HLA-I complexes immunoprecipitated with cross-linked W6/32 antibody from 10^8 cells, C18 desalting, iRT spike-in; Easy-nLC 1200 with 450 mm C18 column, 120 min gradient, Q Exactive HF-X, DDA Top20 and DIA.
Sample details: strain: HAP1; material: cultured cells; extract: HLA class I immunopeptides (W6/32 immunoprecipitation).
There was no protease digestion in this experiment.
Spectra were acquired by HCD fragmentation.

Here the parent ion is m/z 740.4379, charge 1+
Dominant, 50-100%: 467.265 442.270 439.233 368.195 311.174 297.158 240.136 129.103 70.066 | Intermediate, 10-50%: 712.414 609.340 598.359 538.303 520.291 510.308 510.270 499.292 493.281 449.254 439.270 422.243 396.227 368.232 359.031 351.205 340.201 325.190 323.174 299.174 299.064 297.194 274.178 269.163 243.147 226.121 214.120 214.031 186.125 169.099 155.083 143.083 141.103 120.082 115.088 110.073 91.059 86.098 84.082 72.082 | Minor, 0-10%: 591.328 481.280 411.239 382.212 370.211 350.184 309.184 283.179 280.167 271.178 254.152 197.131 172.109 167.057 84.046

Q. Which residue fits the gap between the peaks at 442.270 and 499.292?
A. Gap of 57.022 observed, consistent with residue mass 57.021 for glycine (G).

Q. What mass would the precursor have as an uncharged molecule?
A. Subtract 1.00728 from the m/z and multiply the result by 1: 739.431 Da.

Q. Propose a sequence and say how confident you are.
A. AAVGPAAAL
Chance of being right: 0.98

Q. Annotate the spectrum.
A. 297.16 is internal GPAA, 442.27 is y5, 467.27 is b6, 240.14 is internal PAA, 311.17 is internal PAAA, 70.07 is P immonium, 226.12 is internal GPA, 396.23 is b5, 72.08 is V immonium, 538.30 is b7, 499.29 is y6, 439.27 is a6, 325.19 is internal AVGP, 86.10 is L/I immonium, 510.31 is a7, 143.08 is b2, 368.23 is a5, 299.17 is b4, 115.09 is a2, 449.25 is b6-H2O, 520.29 is b7-H2O, 598.36 is y7, 609.34 is b8, 214.12 is internal AAA, 274.18 is y3, 254.15 is internal VGP, 591.33 is b8-H2O, 271.18 is a4

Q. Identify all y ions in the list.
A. y3, y5, y6 and y7.

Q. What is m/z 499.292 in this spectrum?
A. The peak at m/z 499.292 is the ion y6, which here means the last 6 residues (GPAAAL), charge 1+.

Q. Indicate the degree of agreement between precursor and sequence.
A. The m/z should be 740.4301 in theory, so the error is +10.5 ppm.